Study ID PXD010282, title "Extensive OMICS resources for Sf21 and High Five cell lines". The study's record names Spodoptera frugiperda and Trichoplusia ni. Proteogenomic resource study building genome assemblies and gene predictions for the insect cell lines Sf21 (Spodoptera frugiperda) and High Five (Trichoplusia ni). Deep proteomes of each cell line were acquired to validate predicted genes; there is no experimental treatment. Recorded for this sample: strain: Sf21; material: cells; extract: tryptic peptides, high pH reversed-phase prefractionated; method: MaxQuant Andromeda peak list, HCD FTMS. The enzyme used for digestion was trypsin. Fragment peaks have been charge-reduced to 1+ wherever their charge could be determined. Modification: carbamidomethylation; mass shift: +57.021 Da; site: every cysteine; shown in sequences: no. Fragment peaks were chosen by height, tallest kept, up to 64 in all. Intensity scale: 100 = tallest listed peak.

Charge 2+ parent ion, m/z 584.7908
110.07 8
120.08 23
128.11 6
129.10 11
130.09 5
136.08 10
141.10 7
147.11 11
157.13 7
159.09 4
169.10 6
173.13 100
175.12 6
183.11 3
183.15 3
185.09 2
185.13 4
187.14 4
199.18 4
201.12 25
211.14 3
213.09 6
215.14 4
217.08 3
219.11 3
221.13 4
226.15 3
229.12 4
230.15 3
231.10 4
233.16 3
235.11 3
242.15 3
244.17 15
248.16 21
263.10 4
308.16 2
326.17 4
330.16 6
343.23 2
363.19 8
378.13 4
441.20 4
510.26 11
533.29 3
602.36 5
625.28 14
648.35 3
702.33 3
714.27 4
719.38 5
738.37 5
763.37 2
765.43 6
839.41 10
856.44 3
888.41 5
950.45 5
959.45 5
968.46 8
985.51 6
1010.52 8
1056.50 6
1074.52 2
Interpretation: SLETIDFDTK [firm, 99%]
PTMs: none
Calculated mass: 1167.5659 Da
Mass error: +1.0 ppm
Backbone bonds with an ion: 8 of 9
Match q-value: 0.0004
Source protein: Midasin (LOC118265815, A0A9R0DP61)
Protein's organism: Spodoptera frugiperda
Assignments: Imm-F 120.08, y1-H2O 129.10, y1-NH3 130.09, y1 147.11, a2 173.13, b2-H2O 183.11, int(TI-CO) 187.14, b2 201.12, int(ET-H2O) 213.09, int(TI) 215.14, int(DT) 217.08, int(ID) 229.12, y2-H2O 230.15, int(ET) 231.10, int(DF-CO) 235.11, y2 248.16, int(DF) 263.10, b3 330.16, y3 363.19, int(DFD) 378.13, y4 510.26, y5 625.28, y6 738.37, y7 839.41, y8-H2O 950.45, y8 968.46